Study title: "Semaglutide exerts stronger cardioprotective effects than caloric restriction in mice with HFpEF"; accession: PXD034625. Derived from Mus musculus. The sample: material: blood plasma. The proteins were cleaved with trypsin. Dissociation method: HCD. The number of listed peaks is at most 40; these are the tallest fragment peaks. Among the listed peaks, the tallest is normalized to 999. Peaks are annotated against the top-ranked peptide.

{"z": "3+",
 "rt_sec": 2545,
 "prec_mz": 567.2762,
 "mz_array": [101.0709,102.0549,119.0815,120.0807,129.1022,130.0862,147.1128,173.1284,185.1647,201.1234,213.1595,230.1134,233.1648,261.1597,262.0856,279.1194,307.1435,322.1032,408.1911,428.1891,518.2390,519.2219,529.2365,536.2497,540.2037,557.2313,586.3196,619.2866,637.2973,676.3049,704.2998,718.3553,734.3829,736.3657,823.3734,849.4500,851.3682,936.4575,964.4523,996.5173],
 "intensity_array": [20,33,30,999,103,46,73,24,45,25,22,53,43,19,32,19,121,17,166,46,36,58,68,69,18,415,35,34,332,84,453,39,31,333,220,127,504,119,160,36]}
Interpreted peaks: [(147.1128, "y(1) +K"), (307.1435, "y(2) +C(+57.02)"), (408.1911, "y(3) +T"), (536.2497, "y(4) +Q"), (637.2973, "y(5) +T"), (736.3657, "y(6) +V"), (849.4500, "y(7) +I"), (996.5173, "y(8) +F"), (428.1891, "b(3) +(+27.99)-REN"), (557.2313, "b(4) +E"), (279.1194, "b(4)++"), (704.2998, "b(5) +F"), (851.3682, "b(6) +F"), (964.4523, "b(7) +I"), (129.1022, "y(1)-H2O"), (130.0862, "y(1)-NH3"), (518.2390, "y(4)-H2O"), (519.2219, "y(4)-NH3"), (619.2866, "y(5)-H2O"), (718.3553, "y(6)-H2O"), (540.2037, "b(4)-NH3"), (529.2365, "a(4)"), (676.3049, "a(5)"), (823.3734, "a(6)"), (936.4575, "a(7)"), (173.1284, "internal-VT-CO"), (185.1647, "internal-IV-CO"), (201.1234, "internal-VT"), (213.1595, "internal-IV"), (230.1134, "internal-TQ"), (233.1648, "internal-FI-CO"), (261.1597, "internal-FI"), (262.0856, "internal-TC(+57.02)"), (101.0709, "immonium Q"), (102.0549, "immonium E"), (120.0807, "immonium F")]
Sequence: (+27.99)-RENEFFIVTQTC(+57.02)K 85%; alternatively something unlisted 15%
Chemical formula: C74H114N20O24S
Monoisotopic mass: 1698.8036 Da
Backbone bonds with an ion: 10 of 12
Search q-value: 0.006
From protein: Kininogen-1 (Kng1, O08677)
Location: 114-126
Precursor neutral mass: 1698.807 Da
Residues the ladder does not order: R1-N3